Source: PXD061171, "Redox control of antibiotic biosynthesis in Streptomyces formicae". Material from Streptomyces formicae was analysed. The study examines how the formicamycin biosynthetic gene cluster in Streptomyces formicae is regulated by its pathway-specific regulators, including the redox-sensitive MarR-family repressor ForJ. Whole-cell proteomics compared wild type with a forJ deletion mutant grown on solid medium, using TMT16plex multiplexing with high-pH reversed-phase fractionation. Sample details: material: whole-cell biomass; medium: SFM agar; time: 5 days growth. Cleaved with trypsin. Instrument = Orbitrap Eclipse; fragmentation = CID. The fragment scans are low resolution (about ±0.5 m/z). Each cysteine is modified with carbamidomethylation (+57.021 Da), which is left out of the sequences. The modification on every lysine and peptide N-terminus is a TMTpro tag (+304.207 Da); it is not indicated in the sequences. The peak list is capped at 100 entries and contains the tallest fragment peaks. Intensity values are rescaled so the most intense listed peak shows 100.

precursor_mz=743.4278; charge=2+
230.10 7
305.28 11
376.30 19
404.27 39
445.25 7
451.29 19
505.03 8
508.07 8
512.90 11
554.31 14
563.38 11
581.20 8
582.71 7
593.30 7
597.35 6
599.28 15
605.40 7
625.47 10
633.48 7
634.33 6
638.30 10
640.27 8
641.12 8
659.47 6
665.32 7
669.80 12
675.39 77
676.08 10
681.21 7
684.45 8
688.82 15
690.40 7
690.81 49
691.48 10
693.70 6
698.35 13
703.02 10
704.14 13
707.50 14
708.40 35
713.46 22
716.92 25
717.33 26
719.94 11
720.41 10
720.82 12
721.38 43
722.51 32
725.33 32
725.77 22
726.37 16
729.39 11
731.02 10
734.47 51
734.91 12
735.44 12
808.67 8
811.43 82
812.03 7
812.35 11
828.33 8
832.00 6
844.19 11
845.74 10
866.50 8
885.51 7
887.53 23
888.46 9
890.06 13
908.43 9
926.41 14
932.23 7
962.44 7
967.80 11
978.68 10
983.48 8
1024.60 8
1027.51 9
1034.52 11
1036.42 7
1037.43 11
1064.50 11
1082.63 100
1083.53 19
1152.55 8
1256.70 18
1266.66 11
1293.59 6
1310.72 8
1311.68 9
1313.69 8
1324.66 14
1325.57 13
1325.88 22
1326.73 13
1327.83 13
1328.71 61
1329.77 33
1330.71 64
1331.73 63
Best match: VGVDIVHTWR [99%]
Mods: only the fixed ones | Matched intensity: 30% | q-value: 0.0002 | Neutral mass: 1484.841 Da
Peak labels: 599.28 = y4; 698.35 = y5; 811.43 = y6; 926.41 = y7; 1082.63 = y9; 404.27 = b1; 675.39 = b4; 887.53 = b6; 1024.60 = b7; 1311.68 = b9; 445.25 = y3-NH3; 581.20 = y4-H2O; 908.43 = y7-H2O; 1064.50 = y9-H2O; 376.30 = a1; 734.47 = precursor-H2O^2; 888.46 = b6+i; 1083.53 = y9+i